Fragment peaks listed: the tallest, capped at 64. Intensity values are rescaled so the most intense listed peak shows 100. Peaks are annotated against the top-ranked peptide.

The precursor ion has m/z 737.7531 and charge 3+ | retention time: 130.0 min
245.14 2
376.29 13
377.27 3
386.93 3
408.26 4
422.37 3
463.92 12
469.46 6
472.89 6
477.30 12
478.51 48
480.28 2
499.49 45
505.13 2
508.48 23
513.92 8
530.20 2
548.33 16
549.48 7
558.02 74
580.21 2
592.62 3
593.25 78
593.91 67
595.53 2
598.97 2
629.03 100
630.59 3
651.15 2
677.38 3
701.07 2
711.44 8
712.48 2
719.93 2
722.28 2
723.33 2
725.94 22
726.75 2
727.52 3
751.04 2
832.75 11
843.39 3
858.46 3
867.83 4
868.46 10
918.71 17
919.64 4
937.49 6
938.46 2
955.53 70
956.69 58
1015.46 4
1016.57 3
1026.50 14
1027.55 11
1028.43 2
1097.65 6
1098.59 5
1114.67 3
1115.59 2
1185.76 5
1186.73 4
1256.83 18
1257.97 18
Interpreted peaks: y1 at 376.29, y2 at 477.30, y3 at 548.33, y4 at 711.44, y5 at 858.46, y6 at 955.53, y6^2 at 478.51, y7 at 1026.50, y7^2 at 513.92, y8 at 1097.65, y9^2 at 598.97, b6 at 843.39, b8 at 1015.46, b8^2 at 508.48, b9 at 1114.67, b9^2 at 558.02, b10 at 1185.76, b10^2 at 593.25, b11 at 1256.83, b11^2 at 629.03, b12^2 at 677.38, b13^2 at 751.04, b14^2 at 832.75, b15^2 at 868.46, b16^2 at 918.71, y6-H2O at 937.49, b8-H2O^2 at 499.49, y1 iso1 at 377.27, y4 iso1 at 712.48, b8 iso1 at 1016.57, y7 iso1 at 1027.55, y8 iso1 at 1098.59, b9 iso1 at 1115.59, b10 iso1 at 1186.73
Possible identities:
* [TMT6plex]-TLQEAATAVAAPFYATK[TMT6plex] (prob. 0.99)
Modifications: a TMT 6/10/11-plex tag on the N-terminus and a TMT 6/10/11-plex tag on K17 | Theoretical neutral mass: 2210.2353 Da | Precursor neutral mass: 2210.237 Da

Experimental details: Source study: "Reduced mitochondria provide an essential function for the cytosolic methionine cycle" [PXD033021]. organism=Paratrimastix pyriformis. The proteins were cleaved with trypsin. Note that the data were acquired on Orbitrap Fusion with CID fragmentation. MS2 resolution: low (0.5 m/z tolerance).